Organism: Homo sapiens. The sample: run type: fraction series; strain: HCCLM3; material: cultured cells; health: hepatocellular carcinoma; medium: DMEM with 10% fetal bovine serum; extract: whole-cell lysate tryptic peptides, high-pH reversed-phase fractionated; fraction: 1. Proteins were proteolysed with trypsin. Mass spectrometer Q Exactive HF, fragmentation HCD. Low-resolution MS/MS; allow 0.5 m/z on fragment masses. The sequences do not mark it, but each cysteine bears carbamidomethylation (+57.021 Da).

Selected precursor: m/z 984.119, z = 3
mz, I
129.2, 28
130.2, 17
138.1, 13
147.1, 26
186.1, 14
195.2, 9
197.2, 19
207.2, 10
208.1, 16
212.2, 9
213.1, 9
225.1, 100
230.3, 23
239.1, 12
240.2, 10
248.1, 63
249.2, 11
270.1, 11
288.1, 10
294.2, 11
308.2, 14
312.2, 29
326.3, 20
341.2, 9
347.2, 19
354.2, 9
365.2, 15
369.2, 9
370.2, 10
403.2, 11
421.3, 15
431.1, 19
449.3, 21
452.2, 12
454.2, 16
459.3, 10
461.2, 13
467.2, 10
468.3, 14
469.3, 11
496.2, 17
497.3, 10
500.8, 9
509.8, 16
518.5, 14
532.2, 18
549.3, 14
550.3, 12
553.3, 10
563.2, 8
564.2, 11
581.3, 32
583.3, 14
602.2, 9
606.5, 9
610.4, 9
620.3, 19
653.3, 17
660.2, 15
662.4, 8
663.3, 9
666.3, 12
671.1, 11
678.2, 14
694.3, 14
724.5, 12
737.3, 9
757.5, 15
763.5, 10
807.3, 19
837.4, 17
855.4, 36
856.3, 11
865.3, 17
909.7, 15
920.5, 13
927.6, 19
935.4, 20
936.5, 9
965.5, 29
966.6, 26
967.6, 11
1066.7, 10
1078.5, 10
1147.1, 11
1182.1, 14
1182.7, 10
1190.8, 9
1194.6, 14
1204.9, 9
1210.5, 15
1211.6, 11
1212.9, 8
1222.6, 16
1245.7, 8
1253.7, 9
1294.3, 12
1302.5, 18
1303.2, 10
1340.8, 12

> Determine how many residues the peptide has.
It contains 28 residues.

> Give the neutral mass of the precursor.
Computed: 2949.335 Da. Method: (m/z − 1.00728) × 3.

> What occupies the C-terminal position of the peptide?
Lysine, i.e. K.

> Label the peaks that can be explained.
147.1 = y1, 248.1 = y2, 347.2 = y3, 461.2 = y4, 927.6 = y10, 606.5 = y12²⁺, 1340.8 = y13, 225.1 = b2, 449.3 = b4, 678.2 = b6, 807.3 = b7, 935.4 = b8, 468.3 = b8²⁺, 1222.6 = b11, 1245.7 = b24²⁺, 1302.5 = b25²⁺, 197.2 = a2, 532.2 = y5 or b5-H2O, 1194.6 = y12-NH3 or a11, 936.5 = b8 13C

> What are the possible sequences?
SHSHTQEQTGETASEEQRPGGPSANVTK
Chance of being right: 99%

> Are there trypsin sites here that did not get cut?
The peptide contains none.

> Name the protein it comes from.
RNA polymerase II-associated protein 1 (RPAP1, Q9BWH6), residues 264 to 291.